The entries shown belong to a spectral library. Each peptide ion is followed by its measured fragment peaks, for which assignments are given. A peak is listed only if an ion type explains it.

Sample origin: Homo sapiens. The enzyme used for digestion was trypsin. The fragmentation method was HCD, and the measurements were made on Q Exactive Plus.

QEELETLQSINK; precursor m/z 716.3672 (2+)
[129.102,100] [y1-H2O+]  [261.155,66] [y2+]  [147.112,64] [y1+]  [803.463,62] [y7+]  [241.081,56] [b2-NH3+]
[370.124,56] [b3-NH3+]  [102.055,51] [immonium E]  [461.272,49] [y4+]  [130.086,42] [y1-NH3+]  [173.128,39] [SI-CO internal]
[932.508,39] [y8+]  [101.071,38] [a1+]  [230.113,37] [a2+]  [258.108,35] [b2+]  [707.363,34] [precursor-H2O++]
[240.097,33] [b2-H2O+]  [243.132,29] [EL internal]  [244.129,26] [y2-NH3+]  [201.124,26] [SI internal]  [914.500,26] [y8-H2O+]
[702.419,25] [y6+]  [589.330,23] [y5+]  [387.149,23] [b3+]  [215.138,22] [TL internal]  [1045.594,21] [y9+]
[1174.632,21] [y10+]
Confidence: confident

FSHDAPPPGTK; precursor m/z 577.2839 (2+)
[110.071,100] [immonium H]  [129.102,77] [y1-H2O+]  [460.237,59] [y9++]  [596.340,56] [y6+]  [147.113,51] [y1+]
[782.401,31] [y8+]  [253.093,26] [HD internal]  [130.086,26] [y1-NH3+]  [667.378,22] [y7+]  [499.286,22] [y5+]
[120.081,17] [immonium F]  [487.191,15] [b4+]  [402.235,14] [y4+]  [159.076,14] [GT internal]  [655.290,14] [b6+]
[225.098,11] [SH internal]
Confidence: confident

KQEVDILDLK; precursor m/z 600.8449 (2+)
[129.102,100] [y1-H2O+]  [260.197,57] [y2+]  [147.113,42] [y1+]  [130.086,22] [y1-NH3+]  [941.493,18] [b8+]
[944.532,14] [y8+]  [713.385,14] [b6+]  [457.230,13] [EVDI internal]  [240.135,12] [b2-NH3+]  [201.124,12] [EV-CO internal]
[375.224,12] [y3+]  [102.056,11] [immonium E]  [716.421,10] [y6+]  [229.120,10] [EV internal]  [488.308,9] [y4+]
[239.151,9] [b2-H2O+]  [257.162,8] [b2+]  [826.465,8] [b7+]  [1072.578,7] [y9+]  [344.146,6] [EVD internal]
[1054.582,5] [b9+]  [1055.555,5] [y9-NH3+]  [242.187,5] [y2-H2O+]
Confidence: confident